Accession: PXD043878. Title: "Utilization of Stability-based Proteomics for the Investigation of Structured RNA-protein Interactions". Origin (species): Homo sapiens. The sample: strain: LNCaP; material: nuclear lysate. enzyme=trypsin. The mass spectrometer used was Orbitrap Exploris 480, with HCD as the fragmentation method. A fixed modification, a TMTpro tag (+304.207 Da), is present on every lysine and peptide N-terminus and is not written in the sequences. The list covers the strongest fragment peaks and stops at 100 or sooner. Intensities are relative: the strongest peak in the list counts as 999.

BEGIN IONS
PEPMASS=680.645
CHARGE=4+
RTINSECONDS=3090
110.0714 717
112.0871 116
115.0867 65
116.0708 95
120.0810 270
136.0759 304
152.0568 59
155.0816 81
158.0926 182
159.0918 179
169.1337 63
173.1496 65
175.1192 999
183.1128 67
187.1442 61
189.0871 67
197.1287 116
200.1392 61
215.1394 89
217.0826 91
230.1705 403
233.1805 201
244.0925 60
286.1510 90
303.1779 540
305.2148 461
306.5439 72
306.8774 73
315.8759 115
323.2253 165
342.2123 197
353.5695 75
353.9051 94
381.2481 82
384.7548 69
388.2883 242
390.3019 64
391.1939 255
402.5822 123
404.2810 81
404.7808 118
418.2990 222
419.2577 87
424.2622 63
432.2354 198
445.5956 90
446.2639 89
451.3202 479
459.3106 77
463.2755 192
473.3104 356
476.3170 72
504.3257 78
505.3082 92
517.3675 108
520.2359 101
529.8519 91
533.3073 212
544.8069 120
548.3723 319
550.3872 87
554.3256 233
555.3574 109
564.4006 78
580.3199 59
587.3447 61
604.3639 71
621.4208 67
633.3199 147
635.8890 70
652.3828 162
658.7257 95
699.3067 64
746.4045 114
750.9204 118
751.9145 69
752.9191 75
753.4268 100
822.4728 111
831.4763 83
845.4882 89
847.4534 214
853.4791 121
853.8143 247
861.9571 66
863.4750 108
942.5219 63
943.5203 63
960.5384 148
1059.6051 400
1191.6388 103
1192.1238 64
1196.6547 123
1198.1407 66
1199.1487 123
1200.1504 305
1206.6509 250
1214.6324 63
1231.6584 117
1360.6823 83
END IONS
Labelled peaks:
y(1)	175.1192
y(3)	391.1939
y(4)	520.2359
y(5)	633.3199
y(6)	746.4045
y(7)	847.4534
y(8)	960.5384
y(9)	1059.6051
y(11)	1231.6584
b(1)	419.2577
b(4)²⁺	504.3257
b(10)³⁺	554.3256
b(11)³⁺	587.3447
b(13)³⁺	658.7257
y(1)-NH3	158.0926
y(2)-H2O	286.1510
y(8)-H2O	942.5219
y(11)-NH3	1214.6324
b(10)-NH3²⁺	822.4728
immonium R-NH3	112.0871
cleaved tag	305.2148
y(8)-H2O isotope	943.5203
Possible peptides:
1. NVKGPVREGDVLTLLESER (0.99)
Mods: only the fixed ones | Share of listed intensity explained: 28% | Bonds covered: 11 of 18 | From protein: Small ribosomal subunit protein eS28 (RPS28, P62857) | Protein positions: 45-63 | Protein's organism: Homo sapiens | Measured neutral mass: 2718.551 Da | Residues whose order the peaks leave open: V2-G4, P5-E8, G9-D10, S17-E18